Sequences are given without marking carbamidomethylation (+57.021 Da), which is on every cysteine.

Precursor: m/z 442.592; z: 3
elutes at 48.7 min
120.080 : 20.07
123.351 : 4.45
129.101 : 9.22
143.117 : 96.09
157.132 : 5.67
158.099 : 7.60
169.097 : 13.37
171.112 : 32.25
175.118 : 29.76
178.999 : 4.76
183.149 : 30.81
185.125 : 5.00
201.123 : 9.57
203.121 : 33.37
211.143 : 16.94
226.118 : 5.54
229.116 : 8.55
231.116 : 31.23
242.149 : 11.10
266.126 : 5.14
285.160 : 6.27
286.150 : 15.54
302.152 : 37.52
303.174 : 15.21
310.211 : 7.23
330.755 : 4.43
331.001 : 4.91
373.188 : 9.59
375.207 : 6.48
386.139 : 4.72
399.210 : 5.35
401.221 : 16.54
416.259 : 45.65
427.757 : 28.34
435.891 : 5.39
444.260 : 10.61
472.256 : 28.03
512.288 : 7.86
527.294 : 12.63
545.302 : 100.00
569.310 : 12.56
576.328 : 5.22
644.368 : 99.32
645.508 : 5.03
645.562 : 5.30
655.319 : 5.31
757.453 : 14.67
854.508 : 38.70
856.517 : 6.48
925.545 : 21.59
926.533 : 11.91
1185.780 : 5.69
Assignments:
| m/z | ion |
|---|---|
| 175.118 | y_1 +R |
| 303.174 | y_2 +Q |
| 416.259 | y_3 +L |
| 545.302 | y_4 +E |
| 644.368 | y_5 +V |
| 757.453 | y_6 +I |
| 854.508 | y_7 +P |
| 427.757 | y_7^2 |
| 925.545 | y_8 +A |
| 171.112 | b_2 +AV |
| 302.152 | b_3 +M |
| 401.221 | b_4 +V |
| 472.256 | b_5 +A |
| 569.310 | b_6 +P |
| 286.150 | y_2-NH3 |
| 527.294 | y_4-H2O |
| 143.117 | a_2 |
| 444.260 | a_5 |
| 169.097 | int. AP |
| 183.149 | int. PI-CO |
| 201.123 | int. VE-CO |
| 203.121 | int. VM-CO |
| 211.143 | int. PI |
| 229.116 | int. VE |
| 231.116 | int. VM |
| 242.149 | int. LQ |
| 310.211 | int. PIV |
Rank 1: AVMVAPIVELQR
ID confidence: 0.99
PTMs: none
Share of listed intensity explained: 83%
Bonds covered: 10 of 11
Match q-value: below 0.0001
Neutral mass: 1324.754 Da

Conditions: The sample comes from Caenorhabditis elegans. The sample: material: embryos; treatment: heat stress (26 °C); extract: GFP-Trap immunoprecipitation. Digestion enzyme: trypsin. MS instrument: Orbitrap Exploris 480 | fragmentation: HCD.